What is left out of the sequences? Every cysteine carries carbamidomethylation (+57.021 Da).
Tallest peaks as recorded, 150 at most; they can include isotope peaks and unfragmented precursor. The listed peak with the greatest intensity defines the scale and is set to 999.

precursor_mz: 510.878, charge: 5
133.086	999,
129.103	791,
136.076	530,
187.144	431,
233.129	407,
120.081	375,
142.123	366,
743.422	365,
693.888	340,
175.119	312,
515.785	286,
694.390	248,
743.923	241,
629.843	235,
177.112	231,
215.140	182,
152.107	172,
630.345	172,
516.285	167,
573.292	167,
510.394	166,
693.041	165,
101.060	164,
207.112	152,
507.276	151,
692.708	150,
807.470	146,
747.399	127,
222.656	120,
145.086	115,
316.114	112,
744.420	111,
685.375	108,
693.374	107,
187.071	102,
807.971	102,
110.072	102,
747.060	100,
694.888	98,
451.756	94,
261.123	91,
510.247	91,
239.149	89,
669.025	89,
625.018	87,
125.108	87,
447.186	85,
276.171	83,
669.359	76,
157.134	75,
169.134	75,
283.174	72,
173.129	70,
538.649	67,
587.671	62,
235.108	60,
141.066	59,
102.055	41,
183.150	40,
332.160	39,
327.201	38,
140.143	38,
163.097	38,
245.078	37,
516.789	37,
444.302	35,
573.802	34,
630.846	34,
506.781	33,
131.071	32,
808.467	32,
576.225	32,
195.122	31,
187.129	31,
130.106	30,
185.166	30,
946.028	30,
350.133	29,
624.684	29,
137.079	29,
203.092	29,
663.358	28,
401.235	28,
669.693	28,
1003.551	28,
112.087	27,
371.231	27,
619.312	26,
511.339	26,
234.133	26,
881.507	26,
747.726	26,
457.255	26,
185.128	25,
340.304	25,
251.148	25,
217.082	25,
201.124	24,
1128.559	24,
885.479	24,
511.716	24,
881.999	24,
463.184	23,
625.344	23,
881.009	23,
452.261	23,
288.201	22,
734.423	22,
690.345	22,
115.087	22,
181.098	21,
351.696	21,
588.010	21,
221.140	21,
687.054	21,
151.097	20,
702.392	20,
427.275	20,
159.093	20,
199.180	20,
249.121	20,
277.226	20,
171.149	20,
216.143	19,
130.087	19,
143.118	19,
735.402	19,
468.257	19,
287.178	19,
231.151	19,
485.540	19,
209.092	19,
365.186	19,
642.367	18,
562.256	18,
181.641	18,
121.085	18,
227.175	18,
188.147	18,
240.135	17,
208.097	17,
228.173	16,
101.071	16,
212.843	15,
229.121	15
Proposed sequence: LTPYADEFKVKIDQTVEELRR
Posterior probability: 99%
Other contenders: none in contention
Mods: none; Theoretical neutral mass: 2549.3490 Da; Matched intensity: 61%; Bond coverage: 17 of 20; Protein match: Apolipoprotein A-IV (APOA4, P06727); Protein's organism: Homo sapiens; Precursor neutral mass: 2549.354 Da
Annotation:
136.076,imm(Y)
187.144,a2+
233.129,int(PY-CO)
120.081,imm(F)
743.422,y12++
693.888,y11++
175.119,y1+
515.785,y8++
694.390,y11++ iso1
743.923,y12++ iso1
629.843,y10++
215.140,b2+
630.345,y10++ iso1
516.285,y8++ iso1
573.292,y9++
693.041,y17+++ iso1
207.112,int(YA-CO)
507.276,precursor-H2O^5
692.708,y17+++
807.470,y13++
747.399,y18+++ iso1
222.656,y3++
316.114,int(ADE)
744.420,y12++ iso2
693.374,y17+++ iso2
187.071,int(AD)
807.971,y13++ iso1
747.060,y18+++
694.888,y11++ iso2
451.756,y7++
261.123,int(PY)
669.025,y16+++
447.186,int(PYAD)
276.171,int(FK)
669.359,y16+++ iso1
173.129,int(TV-CO)
538.649,y13+++
587.671,y14+++
235.108,int(YA)
102.055,imm(E)
332.160,int(PYA)
245.078,int(DE)
516.789,y8++ iso2
444.302,y3+
573.802,b10-H2O++
630.846,y10++ iso2
506.781,y8-H2O++
808.467,y13++ iso2
576.225,int(PYADE)
350.133,int(YAD)
137.079,imm(Y) iso1
401.235,y6++
669.693,y16+++ iso2
112.087,imm(R-NH3)
234.133,int(PY-CO) iso1
881.507,y14++ iso1
217.082,int(DE-CO)
201.124,int(TV)
1128.559,y9-NH3+
885.479,y7-NH3+
463.184,int(ADEF)
881.009,y14++
452.261,y7++ iso1
734.423,y12-H2O++
351.696,y5++
588.010,y14+++ iso1
702.392,y5+
427.275,y3-NH3+
216.143,b2+ iso1
287.178,y4++
121.085,imm(F) iso1
188.147,a2+ iso1
228.173,int(KV)
101.071,imm(Q)

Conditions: Origin (species): Homo sapiens. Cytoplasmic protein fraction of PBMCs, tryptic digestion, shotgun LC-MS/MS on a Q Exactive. Sample details: material: peripheral blood mononuclear cells; treatment: inflammatory stimulation; extract: cytoplasmic protein fraction; method: Q Exactive, shotgun LC-MS/MS. Digestion: trypsin. The technique used to fragment the peptides was HCD.